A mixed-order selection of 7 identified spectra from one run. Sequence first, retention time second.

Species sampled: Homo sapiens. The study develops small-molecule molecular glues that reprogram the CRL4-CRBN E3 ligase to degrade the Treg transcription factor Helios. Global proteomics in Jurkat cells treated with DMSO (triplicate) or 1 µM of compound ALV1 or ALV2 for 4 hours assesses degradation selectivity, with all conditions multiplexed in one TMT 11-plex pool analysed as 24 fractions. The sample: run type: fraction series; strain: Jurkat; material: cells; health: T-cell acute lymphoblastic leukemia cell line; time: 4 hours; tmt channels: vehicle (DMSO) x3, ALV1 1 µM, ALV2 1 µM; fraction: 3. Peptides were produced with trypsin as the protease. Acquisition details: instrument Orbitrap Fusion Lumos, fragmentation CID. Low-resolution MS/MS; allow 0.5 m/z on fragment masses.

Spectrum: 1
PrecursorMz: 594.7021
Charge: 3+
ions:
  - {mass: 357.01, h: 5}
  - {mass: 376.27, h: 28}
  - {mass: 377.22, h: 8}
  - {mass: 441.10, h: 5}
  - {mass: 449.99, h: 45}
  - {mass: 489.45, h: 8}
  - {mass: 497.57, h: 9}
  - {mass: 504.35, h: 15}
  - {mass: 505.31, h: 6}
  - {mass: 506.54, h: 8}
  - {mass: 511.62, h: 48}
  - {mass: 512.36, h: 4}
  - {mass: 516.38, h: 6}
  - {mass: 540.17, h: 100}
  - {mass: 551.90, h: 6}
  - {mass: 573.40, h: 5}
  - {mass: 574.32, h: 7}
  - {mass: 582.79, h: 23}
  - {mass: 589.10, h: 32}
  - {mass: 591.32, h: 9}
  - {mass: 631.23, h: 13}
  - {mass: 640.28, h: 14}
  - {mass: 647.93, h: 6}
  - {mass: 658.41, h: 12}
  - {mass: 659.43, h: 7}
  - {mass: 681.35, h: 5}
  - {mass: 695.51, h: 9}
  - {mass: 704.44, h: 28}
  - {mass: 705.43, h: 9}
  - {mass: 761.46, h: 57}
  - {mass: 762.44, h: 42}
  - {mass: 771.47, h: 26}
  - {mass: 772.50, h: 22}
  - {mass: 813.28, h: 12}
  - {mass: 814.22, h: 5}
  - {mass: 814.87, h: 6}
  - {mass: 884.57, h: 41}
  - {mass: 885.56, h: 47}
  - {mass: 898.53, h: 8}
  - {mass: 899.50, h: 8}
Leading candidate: [TMT6plex]-DTVLLLHGLSQK[TMT6plex]
P(correct): 0.99
Peak assignments:
376.27,y1+
377.22,y1+ isotope
449.99,y6++
504.35,y2+
505.31,y2+ isotope
506.54,y7++
511.62,b7++
540.17,b8++
573.40,y3-H2O+
574.32,y3-NH3+
591.32,y3+
640.28,b10++ or b4-H2O+
658.41,b4+
659.43,b4+ isotope
704.44,y4+
705.43,y4+ isotope
761.46,y5+
771.47,b5+
884.57,b6+
898.53,y6+
Elution time: 113.4 minutes

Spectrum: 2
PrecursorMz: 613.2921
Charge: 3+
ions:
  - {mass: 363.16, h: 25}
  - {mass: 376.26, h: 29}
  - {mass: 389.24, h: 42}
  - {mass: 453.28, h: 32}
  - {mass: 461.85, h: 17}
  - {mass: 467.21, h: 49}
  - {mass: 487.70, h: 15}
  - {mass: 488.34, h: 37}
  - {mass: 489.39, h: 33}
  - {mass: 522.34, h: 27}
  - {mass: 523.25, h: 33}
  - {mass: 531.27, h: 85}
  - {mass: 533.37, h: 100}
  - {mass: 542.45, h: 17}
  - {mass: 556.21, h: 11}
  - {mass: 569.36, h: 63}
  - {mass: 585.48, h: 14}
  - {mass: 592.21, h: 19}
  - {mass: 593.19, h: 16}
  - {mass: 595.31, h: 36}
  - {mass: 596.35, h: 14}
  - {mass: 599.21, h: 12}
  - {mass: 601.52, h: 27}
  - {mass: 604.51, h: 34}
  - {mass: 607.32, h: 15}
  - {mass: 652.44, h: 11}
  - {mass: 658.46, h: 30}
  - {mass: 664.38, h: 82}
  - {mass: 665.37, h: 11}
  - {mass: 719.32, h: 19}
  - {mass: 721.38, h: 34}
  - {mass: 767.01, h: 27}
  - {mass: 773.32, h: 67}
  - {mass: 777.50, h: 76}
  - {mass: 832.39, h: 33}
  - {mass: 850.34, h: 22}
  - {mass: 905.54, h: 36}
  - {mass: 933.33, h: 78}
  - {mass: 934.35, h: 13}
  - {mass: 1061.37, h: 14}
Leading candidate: [TMT6plex]-LYTGIQC[Carbamidomethyl]YSC[Carbamidomethyl]GMR
P(correct): 0.99
Peak assignments:
363.16,y3+
453.28,b6++
467.21,y7++
488.34,b2-H2O+
522.34,y8-H2O++
523.25,y4+
531.27,y8++
533.37,b7++
592.21,y5-H2O+
658.46,b9++
664.38,b4+
665.37,b4+ isotope
767.01,b11++
773.32,y6+
777.50,b5+
832.39,b12++
905.54,b6+
933.33,y7+
934.35,y7+ isotope
1061.37,y8+
Elution time: 90.8 minutes

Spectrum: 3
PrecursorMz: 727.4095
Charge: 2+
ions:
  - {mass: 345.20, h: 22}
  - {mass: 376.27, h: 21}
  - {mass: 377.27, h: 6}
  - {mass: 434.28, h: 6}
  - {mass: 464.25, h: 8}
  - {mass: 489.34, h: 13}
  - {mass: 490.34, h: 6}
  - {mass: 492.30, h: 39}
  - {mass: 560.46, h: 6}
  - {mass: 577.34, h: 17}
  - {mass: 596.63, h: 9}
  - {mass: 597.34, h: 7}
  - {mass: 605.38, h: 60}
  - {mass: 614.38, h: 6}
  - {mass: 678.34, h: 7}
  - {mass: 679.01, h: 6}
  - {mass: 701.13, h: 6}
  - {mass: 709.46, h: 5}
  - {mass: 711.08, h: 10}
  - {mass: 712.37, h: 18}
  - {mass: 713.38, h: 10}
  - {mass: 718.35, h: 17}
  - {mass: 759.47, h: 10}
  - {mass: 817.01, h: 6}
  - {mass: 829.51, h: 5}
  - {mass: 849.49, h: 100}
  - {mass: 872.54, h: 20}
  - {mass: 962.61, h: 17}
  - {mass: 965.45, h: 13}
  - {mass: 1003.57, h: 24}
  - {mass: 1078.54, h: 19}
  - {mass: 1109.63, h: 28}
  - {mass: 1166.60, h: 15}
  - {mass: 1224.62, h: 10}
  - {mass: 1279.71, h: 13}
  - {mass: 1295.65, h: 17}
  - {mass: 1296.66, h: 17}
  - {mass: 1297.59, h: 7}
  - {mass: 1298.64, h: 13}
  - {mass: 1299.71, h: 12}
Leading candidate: [TMT6plex]-DFIPGLMYIR
P(correct): 0.99
Peak assignments:
345.20,b1+
434.28,y3-NH3+
464.25,a2+
492.30,b2+
577.34,a3+
605.38,b3+
678.34,y5-NH3+
718.35,p-H2O++
759.47,b5+
849.49,y7+
872.54,b6+
962.61,y8+
1003.57,b7+
1109.63,y9+
1166.60,b8+
1279.71,b9+
Elution time: 187.1 minutes

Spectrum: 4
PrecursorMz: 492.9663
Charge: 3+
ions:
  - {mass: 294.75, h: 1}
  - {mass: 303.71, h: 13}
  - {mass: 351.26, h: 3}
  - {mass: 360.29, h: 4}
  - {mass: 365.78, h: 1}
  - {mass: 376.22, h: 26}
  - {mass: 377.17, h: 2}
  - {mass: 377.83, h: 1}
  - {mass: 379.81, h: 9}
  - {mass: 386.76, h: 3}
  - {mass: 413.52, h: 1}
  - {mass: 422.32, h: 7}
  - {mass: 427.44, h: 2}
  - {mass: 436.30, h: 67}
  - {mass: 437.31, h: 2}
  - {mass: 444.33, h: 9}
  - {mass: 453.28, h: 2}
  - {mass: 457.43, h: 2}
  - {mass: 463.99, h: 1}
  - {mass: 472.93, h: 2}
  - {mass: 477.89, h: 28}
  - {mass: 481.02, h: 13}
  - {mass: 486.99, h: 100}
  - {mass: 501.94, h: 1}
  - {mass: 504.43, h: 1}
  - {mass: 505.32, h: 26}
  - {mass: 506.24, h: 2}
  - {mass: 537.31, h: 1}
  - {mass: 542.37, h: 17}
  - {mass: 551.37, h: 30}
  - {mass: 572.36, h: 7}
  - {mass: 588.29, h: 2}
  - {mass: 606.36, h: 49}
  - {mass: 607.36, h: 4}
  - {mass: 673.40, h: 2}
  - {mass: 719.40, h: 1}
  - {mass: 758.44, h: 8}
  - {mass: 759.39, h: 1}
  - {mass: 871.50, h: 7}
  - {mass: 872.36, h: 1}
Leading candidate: [Acetyl]-MK[TMT6plex]NLLTEK[TMT6plex]
P(correct): 0.95
Peak assignments:
303.71,y3++
351.26,y4-H2O++
360.29,y4++
376.22,y1+
377.17,y1+ isotope
379.81,b4++
427.44,b5-H2O++
436.30,b5++
477.89,b6-H2O++
505.32,y2+
506.24,y2+ isotope
542.37,b7-H2O++
551.37,b7++
588.29,y3-H2O+
606.36,y3+
607.36,y3+ isotope
719.40,y4+
758.44,b4+
759.39,b4+ isotope
871.50,b5+
872.36,b5+ isotope
Elution time: 56.4 minutes

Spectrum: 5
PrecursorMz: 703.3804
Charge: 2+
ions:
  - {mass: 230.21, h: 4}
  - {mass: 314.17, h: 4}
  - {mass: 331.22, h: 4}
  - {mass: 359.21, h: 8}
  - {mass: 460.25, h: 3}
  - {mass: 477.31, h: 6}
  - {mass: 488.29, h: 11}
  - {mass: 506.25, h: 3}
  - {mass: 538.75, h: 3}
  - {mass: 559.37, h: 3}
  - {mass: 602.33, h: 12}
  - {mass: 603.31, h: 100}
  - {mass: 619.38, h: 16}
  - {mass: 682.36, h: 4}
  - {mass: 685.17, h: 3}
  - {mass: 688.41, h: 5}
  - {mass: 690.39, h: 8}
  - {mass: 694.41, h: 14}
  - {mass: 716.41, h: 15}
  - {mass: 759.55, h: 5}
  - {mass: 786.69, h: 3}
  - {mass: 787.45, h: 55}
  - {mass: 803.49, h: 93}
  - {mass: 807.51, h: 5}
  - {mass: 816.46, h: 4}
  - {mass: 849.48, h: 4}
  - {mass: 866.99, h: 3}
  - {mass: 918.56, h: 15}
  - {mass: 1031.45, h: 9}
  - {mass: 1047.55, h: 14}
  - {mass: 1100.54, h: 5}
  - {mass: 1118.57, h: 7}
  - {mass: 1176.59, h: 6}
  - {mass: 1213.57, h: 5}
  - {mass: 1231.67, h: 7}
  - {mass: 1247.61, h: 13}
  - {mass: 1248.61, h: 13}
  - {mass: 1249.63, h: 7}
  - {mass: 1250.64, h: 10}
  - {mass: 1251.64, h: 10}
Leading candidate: [TMT6plex]-EEDLAPFSLR
P(correct): 0.99
Peak assignments:
331.22,a1+
359.21,b1+
460.25,a2+
488.29,b2+
602.33,y5-NH3+
603.31,b3+
619.38,y5+
688.41,a4+
690.39,y6+
694.41,p-H2O++
716.41,b4+
787.45,b5+
803.49,y7+
918.56,y8+
1031.45,b7+
1047.55,y9+
1100.54,b8-H2O+
1118.57,b8+
1213.57,b9-H2O+
1231.67,b9+
Elution time: 104.2 minutes

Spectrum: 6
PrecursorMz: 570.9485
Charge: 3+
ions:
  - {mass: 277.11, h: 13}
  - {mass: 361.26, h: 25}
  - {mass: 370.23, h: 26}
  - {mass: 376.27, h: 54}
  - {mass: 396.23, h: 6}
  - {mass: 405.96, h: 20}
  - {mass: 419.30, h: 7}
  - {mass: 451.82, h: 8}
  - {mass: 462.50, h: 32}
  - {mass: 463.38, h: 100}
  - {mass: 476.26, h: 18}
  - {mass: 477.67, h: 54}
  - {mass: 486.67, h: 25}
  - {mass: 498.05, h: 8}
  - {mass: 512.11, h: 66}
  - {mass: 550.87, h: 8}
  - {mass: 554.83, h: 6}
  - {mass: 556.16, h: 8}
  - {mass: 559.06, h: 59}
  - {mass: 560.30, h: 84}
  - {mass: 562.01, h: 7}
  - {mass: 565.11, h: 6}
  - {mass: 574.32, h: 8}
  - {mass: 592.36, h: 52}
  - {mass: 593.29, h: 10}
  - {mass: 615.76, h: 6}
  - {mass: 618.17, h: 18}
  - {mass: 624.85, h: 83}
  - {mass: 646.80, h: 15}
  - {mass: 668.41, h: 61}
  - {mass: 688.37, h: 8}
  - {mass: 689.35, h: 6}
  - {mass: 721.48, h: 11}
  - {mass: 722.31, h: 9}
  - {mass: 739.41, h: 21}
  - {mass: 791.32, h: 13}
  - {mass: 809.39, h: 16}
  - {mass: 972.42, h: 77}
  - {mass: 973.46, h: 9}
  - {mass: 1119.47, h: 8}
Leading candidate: [TMT6plex]-M[Oxidation]SEESYFESK[TMT6plex]
P(correct): 0.99
Peak assignments:
370.23,y4++
376.27,y1+
396.23,b5-H2O++
451.82,y5++
463.38,y2+
477.67,b6-H2O++
486.67,b6++
550.87,y7-H2O++
574.32,y3-H2O+
592.36,y3+
721.48,y4-H2O+
739.41,y4+
791.32,b5-H2O+
809.39,b5+
972.42,b6+
973.46,b6+ isotope
1119.47,b7+
Elution time: 47.5 minutes

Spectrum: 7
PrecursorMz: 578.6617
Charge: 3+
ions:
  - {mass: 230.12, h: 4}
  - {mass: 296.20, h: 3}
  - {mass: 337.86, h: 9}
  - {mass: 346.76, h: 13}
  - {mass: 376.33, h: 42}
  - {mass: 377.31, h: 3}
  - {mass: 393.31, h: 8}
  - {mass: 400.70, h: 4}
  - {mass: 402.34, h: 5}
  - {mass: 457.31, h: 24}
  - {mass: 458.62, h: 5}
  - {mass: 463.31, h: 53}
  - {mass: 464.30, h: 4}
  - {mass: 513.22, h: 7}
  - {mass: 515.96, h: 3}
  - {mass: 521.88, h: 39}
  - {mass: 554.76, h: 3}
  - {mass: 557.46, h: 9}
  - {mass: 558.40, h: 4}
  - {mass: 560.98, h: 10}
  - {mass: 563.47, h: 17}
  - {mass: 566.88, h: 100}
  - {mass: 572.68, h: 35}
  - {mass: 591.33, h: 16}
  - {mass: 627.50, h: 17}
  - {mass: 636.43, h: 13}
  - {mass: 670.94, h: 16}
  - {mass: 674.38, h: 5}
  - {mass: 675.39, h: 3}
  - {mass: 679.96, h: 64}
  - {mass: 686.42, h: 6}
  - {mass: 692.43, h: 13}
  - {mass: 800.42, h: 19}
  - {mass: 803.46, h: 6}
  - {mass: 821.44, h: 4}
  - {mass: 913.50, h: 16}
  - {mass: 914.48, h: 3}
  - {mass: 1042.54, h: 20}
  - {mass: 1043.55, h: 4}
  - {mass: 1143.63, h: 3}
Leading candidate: [TMT6plex]-DIVENLETQSK[TMT6plex]
P(correct): 0.99
Peak assignments:
296.20,y3++
346.76,y4++
376.33,y1+
377.31,y1+ isotope
400.70,b5++
402.34,y5-H2O++
457.31,b6++
463.31,y2+
464.30,y2+ isotope
515.96,y7-H2O++
521.88,b7++
557.46,b3+
558.40,b3+ isotope
563.47,b8-H2O++
591.33,y3+
627.50,b9-H2O++
636.43,b9++
670.94,b10-H2O++
674.38,y4-H2O+
679.96,b10++
686.42,b4+
692.43,y4+
800.42,b5+
803.46,y5-H2O+
821.44,y5+
913.50,b6+
914.48,b6+ isotope
1042.54,b7+
1043.55,b7+ isotope
1143.63,b8+
Elution time: 77.9 minutes